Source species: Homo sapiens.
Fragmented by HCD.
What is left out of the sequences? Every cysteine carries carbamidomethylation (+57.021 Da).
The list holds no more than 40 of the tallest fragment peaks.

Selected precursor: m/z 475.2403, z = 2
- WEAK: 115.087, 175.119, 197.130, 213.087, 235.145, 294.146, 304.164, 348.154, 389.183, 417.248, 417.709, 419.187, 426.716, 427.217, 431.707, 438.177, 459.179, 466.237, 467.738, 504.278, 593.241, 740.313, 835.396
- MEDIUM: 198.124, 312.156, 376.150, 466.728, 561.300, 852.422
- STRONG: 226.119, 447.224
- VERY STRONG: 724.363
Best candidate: PQYGSLER
Reliability: 0.99
Elemental formula: C41H64N12O14 | Calculated monoisotopic mass: 948.4665 Da | Precursor mass error: -0.5 ppm | Share of listed intensity explained: 70% | From protein: Protein kinase C and casein kinase substrate in neurons protein 1 (PACSIN1, Q9BY11) | Residues: 75-82 | Species: Homo sapiens | Neutral mass: 948.466 Da
Peak labels: 724.36 = y6+, 226.12 = b2+, 466.73 = parent-NH3++, 561.30 = y5+, 852.42 = y7+, 198.12 = a2+, 417.71 = y7-H2O++, 389.18 = b3+, 835.40 = y7-NH3+, 175.12 = y1+, 504.28 = y4+, 466.24 = parent-H2O++, 417.25 = y3+, 426.72 = y7++, 427.22 = y7++ isotope, 304.16 = y2+